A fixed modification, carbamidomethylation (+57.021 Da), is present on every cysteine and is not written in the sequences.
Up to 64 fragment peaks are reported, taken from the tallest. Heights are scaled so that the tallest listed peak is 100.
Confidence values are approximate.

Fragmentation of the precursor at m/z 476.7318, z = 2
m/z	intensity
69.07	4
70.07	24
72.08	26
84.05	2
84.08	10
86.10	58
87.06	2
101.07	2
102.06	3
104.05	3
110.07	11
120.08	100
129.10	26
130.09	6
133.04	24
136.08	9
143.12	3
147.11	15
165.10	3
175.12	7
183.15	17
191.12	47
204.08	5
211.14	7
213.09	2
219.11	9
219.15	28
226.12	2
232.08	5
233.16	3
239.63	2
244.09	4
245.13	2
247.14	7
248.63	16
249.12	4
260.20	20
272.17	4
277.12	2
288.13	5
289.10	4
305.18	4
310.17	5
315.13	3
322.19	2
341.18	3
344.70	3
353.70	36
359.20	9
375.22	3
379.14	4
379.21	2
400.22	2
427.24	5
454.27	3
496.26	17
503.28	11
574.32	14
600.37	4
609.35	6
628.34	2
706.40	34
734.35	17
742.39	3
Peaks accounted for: 147.11 = y1 | 260.20 = y2 | 375.22 = y3 | 503.28 = y5 | 574.32 = y6 | 734.35 = y7 | 219.11 = b2 | 379.14 = b3 | 129.10 = y1-H2O | 130.09 = y1-NH3 | 191.12 = a2 | 204.08 = internal CA-CO | 232.08 = internal CA | 244.09 = internal GAD | 289.10 = internal CAG | 315.13 = internal AGAD | 84.08 = Imm-K-NH3 | 86.10 = Imm-L/I | 120.08 = Imm-F | 133.04 = Imm-C(cam)
ID: AFCAGADLK
ID confidence: 99%
PTMs: only the fixed ones
Theoretical neutral mass: 951.4484 Da
Mass error: +0.7 ppm
Share of listed intensity explained: 53%
Bonds covered: 6 of 8
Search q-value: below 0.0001
Probably mixed in: VFPLHSPR/2 at m/z 476.77, with 175.12 = y1 | 247.14 = b2 | 272.17 = y2 | 359.20 = y3 | 496.26 = y4 | 609.35 = y5 | 706.40 = y6

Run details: The sample is from Myxococcus xanthus DK 1622. Experimental condition: strain: DK1622 derivative. Proteolysis was carried out with trypsin. Instrument: Q Exactive.